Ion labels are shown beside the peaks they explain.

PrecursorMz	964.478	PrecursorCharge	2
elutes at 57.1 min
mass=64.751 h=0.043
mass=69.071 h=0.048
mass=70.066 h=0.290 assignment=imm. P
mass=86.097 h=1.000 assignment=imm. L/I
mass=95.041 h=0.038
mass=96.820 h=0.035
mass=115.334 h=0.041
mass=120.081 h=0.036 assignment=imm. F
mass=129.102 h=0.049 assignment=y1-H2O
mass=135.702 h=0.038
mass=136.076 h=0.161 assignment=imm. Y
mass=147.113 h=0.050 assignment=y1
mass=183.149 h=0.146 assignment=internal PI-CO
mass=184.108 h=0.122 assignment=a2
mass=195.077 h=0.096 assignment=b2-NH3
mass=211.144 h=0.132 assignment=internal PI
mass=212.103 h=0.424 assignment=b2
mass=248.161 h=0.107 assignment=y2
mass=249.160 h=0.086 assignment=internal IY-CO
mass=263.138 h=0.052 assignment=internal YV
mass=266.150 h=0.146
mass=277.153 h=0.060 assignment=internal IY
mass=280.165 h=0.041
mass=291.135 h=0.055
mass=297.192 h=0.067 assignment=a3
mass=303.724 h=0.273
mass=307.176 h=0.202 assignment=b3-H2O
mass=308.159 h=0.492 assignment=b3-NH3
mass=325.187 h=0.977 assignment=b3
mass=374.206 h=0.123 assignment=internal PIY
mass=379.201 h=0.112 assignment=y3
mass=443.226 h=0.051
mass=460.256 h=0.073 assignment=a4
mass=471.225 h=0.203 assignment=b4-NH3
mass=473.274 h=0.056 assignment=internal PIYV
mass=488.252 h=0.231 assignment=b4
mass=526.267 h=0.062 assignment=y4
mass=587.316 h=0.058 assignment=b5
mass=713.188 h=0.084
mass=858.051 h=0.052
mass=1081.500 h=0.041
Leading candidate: NPIYVQTLTEQDFMTK (0.99)
Elemental formula: C86H134N20O28S; Calculated mass: 1926.9397 Da; Matched intensity: 85%; Bond coverage: 8 of 15

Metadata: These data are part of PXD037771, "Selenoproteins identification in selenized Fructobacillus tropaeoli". The sample was sourced from Fructobacillus tropaeoli. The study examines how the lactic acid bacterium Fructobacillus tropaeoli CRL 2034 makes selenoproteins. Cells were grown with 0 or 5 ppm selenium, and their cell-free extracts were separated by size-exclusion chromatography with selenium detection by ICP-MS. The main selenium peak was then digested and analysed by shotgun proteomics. Sample conditions: strain: CRL 2034; material: cell-free extract; medium: MRSf; time: 24 h growth; extract: size-exclusion chromatography selenium peak fraction, trypsin digest. The proteins had been digested by trypsin. The fragmentation method was HCD, and the measurements were made on Q Exactive HF.